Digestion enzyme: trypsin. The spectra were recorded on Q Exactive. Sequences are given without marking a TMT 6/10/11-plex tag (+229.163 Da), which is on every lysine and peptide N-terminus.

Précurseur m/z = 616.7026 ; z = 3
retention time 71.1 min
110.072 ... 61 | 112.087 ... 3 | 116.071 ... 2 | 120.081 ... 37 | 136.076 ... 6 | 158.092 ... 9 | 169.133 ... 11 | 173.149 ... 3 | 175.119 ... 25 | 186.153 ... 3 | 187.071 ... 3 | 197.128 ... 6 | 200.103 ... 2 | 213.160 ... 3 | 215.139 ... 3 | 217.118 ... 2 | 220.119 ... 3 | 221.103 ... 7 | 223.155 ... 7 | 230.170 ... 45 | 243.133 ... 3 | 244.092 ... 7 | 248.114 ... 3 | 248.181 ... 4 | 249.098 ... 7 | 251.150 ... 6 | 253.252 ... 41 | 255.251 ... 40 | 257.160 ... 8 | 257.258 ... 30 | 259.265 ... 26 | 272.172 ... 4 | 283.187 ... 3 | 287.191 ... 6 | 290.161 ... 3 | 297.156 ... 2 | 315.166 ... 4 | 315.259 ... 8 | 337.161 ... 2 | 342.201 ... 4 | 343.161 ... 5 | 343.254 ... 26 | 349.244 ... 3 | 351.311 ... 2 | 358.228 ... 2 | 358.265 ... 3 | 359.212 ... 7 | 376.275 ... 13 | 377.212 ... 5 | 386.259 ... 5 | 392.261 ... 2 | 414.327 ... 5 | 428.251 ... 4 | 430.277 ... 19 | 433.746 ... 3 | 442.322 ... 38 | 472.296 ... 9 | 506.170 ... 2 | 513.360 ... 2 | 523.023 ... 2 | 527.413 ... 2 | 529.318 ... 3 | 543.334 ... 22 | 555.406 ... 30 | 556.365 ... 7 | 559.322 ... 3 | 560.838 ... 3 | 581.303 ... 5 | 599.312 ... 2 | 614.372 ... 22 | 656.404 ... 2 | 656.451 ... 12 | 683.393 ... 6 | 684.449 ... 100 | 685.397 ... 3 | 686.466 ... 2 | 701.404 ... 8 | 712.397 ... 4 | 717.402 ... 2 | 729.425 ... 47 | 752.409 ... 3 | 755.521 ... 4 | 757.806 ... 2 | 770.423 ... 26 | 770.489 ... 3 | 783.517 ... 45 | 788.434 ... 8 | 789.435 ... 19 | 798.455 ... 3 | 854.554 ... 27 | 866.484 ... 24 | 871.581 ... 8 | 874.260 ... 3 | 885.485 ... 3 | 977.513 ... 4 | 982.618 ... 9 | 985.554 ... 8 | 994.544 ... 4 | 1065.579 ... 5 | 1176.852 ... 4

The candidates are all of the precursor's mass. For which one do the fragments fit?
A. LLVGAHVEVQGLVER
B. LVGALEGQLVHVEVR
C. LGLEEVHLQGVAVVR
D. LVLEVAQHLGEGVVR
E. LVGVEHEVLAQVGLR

Candidate D. Matched b and y ions stand at 4 for A, 3 for B, 4 for C, 15 for D and 3 for E.

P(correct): 99%
Labelled peaks: 684.449 b4; 110.072 H immonium; 729.425 y7; 230.170 tag ion; 783.517 b5; 442.322 b2; 555.406 b3; 854.554 b6; 343.254 b1; 175.119 y1; 866.484 y8; 430.277 y4; 656.451 a4; 982.618 b7; 158.092 y1-NH3; 701.404 b11-NH3^2; 257.160 y2-NH3; 315.259 a1; 244.092 internal GEG; 223.155 internal HL-CO; 251.150 internal HL; 343.161 internal GEGV; 1065.579 y10; 414.327 a2; 994.544 y9; 755.521 a5; 712.397 y7-NH3; 977.513 y9-NH3; 342.201 internal VLE; 433.746 y8^2; 243.133 internal LE; 187.071 internal GE; 213.160 internal VL; 112.087 R-NH3 immonium; 215.139 internal LE-CO; 559.322 y5; 527.413 a3; 599.312 y6-NH3; 200.103 internal AQ; 337.161 internal AQH